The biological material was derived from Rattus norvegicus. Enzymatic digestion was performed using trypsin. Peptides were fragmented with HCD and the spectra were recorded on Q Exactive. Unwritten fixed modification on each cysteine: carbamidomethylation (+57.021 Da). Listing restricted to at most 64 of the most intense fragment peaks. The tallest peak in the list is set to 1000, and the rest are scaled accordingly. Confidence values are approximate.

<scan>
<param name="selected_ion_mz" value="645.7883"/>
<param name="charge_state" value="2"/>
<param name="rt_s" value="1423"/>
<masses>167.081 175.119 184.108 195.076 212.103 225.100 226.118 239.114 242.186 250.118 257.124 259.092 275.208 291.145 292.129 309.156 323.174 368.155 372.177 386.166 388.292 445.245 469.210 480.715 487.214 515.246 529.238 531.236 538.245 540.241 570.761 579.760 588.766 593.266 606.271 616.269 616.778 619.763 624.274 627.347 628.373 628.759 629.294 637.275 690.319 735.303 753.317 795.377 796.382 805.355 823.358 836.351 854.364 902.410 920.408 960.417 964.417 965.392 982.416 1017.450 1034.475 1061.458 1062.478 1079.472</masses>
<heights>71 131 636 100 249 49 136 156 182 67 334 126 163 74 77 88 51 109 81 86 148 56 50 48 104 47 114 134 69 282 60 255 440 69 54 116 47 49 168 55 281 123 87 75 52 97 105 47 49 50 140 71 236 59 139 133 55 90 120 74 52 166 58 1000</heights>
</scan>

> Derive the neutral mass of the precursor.
1289.562 Da, calculated as (m/z − 1.00728) × 2.

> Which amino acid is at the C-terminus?
Threonine, T.

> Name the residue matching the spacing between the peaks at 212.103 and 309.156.
The gap is 97.053, which matches proline (P), residue mass 97.053.

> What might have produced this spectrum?
NPPQTEHTEHT (confidence 99%)

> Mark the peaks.
mz,ion
184.108,a2
195.076,b2-NH3
212.103,b2
226.118,int PQ
239.114,y2-H2O
257.124,y2
291.145,b3-H2O
292.129,b3-NH3
309.156,b3
368.155,y3-H2O
386.166,y3
487.214,y4
531.236,y9-H2O²⁺
540.241,y9²⁺
579.760,y10-H2O²⁺
588.766,y10²⁺
593.266,int PQTEH
624.274,y5
637.275,parent-NH3²⁺
690.319,int PPQTEH
735.303,y6-H2O
753.317,y6
836.351,y7-H2O
854.364,y7
964.417,y8-H2O
965.392,y8-NH3
982.416,y8
1061.458,y9-H2O
1079.472,y9

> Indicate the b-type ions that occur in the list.
b2 and b3.

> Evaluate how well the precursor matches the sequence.
Since the calculated m/z is 645.7891, the error works out to -1.2 ppm.